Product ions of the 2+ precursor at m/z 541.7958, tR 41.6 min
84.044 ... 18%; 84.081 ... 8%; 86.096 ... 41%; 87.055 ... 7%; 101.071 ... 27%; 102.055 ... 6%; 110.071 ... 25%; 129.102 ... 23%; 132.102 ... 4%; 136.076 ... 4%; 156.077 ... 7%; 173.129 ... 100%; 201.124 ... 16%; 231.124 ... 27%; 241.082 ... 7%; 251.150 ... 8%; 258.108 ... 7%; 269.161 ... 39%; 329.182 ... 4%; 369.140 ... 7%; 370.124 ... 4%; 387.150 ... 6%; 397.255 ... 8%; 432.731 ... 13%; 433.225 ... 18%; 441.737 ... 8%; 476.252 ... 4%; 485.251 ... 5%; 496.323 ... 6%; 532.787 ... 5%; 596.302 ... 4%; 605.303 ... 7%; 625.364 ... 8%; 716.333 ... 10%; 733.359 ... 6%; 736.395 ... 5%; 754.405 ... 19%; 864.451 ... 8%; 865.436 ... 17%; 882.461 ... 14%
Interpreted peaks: 132.102 is y1 +L, 269.161 is y2 +H, 397.255 is y3 +K, 496.323 is y4 +V, 625.364 is y5 +E, 754.405 is y6 +E, 882.461 is y7 +Q, 441.737 is y7++, 201.124 is b2 +SL, 329.182 is b3 +Q, 476.252 is b8++, 251.150 is y2-H2O, 736.395 is y6-H2O, 864.451 is y7-H2O, 865.436 is y7-NH3, 432.731 is y7-H2O++, 433.225 is y7-NH3++, 173.129 is a2, 532.787 is prec-H2O++, 258.108 is int(QE), 369.140 is int(QEE-H2O), 387.150 is int(QEE), 84.044 is imm E-H2O, 84.081 is imm K-NH3, 86.096 is imm L/I, 101.071 is imm Q, 102.055 is imm E, 110.071 is imm H
Match: SLQEEVKHL
Confidence in the match: 0.99
Runners-up: none close
Modified residues: none | Formula: C47H79N13O16 | Bonds covered: 7 of 8 | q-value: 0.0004 | Species: Homo sapiens | Neutral mass: 1081.577 Da | Order not fixed by the main ion series: S1-L2

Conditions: Sampled organism(s): Homo sapiens. The spectra come from peptides that were not subjected to protease digestion. Instrument used: Orbitrap Fusion. Fragmentation used: HCD.